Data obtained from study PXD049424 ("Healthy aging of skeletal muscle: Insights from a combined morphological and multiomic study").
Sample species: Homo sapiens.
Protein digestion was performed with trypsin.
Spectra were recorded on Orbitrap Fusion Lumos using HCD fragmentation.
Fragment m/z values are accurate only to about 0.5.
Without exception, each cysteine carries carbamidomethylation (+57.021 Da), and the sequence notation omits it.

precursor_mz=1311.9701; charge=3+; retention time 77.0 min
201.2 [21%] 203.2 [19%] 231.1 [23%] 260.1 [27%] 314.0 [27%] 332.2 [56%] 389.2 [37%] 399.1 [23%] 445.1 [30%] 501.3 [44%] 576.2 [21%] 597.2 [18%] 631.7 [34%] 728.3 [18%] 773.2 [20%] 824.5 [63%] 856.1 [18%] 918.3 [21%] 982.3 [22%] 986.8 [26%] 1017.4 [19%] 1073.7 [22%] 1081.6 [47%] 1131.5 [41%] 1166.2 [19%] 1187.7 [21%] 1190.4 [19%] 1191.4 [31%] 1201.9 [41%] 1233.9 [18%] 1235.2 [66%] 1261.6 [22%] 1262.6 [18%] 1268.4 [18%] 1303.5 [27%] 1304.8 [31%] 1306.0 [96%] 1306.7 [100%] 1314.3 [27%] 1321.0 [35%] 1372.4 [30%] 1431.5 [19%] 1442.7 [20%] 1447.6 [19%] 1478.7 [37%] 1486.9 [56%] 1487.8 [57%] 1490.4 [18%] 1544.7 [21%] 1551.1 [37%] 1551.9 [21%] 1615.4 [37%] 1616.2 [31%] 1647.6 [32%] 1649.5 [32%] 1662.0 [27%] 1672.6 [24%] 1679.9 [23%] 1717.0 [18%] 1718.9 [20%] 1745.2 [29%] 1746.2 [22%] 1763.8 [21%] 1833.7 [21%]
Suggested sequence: MVTLMQEKNDLQLQVQ(deam)AEADSLADAEERCDQLIK
Match confidence: 0.30
Alternatives: MVTLMQEKNDLQLQVQAEADSLADAEERCDQLIK isolated at M+1 - 0.30; MVTLMQ(deam)EKNDLQLQVQAEADSLADAEERCDQLIK - 0.15; MVTLMQEKN(deam)DLQLQVQAEADSLADAEERCDQLIK - 0.10
Protein match: Myosin-1 (MYH1, P12882) | Position in protein: 881-914 | Measured neutral mass: 3932.888 Da
Peaks accounted for, assuming the first: 203.2 a2, 231.1 b2, 260.1 y2, 314.0 b3-H2O, 332.2 b3, 445.1 b4, 501.3 y4, 576.2 b5, 773.2 b13++, 824.5 y14++, 982.3 y17++, 986.8 b17++, 1017.4 y18++, 1131.5 y20++, 1187.7 b21++, 1190.4 b10 or y9, 1201.9 y31+++, 1235.2 y32+++ or b22-H2O++, 1261.6 y10, 1262.6 y10 iso1, 1268.4 y33+++, 1303.5 b11, 1306.0 p-H2O+++, 1372.4 y24++ or b25++, 1431.5 b12, 1447.6 y12, 1486.9 y26++, 1544.7 b13, 1551.1 y27++, 1647.6 y14, 1672.6 b14, 1679.9 y29++, 1717.0 b30++, 1745.2 y30++, 1833.7 y16